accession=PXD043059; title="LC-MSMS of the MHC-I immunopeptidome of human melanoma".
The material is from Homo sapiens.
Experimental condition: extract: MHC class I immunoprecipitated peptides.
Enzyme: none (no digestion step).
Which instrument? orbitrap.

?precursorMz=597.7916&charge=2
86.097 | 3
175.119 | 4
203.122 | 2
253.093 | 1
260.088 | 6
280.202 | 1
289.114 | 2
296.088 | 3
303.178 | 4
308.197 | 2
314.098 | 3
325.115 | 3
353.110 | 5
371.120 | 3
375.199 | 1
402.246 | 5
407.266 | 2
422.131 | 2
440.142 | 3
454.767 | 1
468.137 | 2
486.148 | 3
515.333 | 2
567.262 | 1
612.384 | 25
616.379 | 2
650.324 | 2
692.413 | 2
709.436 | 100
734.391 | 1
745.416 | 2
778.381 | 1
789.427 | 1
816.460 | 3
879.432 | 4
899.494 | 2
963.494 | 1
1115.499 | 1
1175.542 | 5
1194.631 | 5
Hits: {"(-17.03)-QDSGDPPLVQR": "near certain, 99%"}
PTMs: cyclisation to pyroglutamate on the N-terminus
Chemical formula: C50H79N15O19
Mass error: +0.8 ppm
Bond coverage: 8 of 10
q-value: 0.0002
Measured neutral mass: 1193.569 Da
Order not fixed by the main ion series: Q1-S3
Explained peaks:
y1	175.119
y2	303.178
y3	402.246
y4	515.333
y5	612.384
y6	709.436
b3	314.098
b4	371.120
b5	486.148
y6-NH3	692.413
b3-H2O	296.088
b4-H2O	353.110
b5-H2O	468.137
internal DSG	260.088
internal PPL	308.197
internal PPLV	407.266
imm L/I	86.097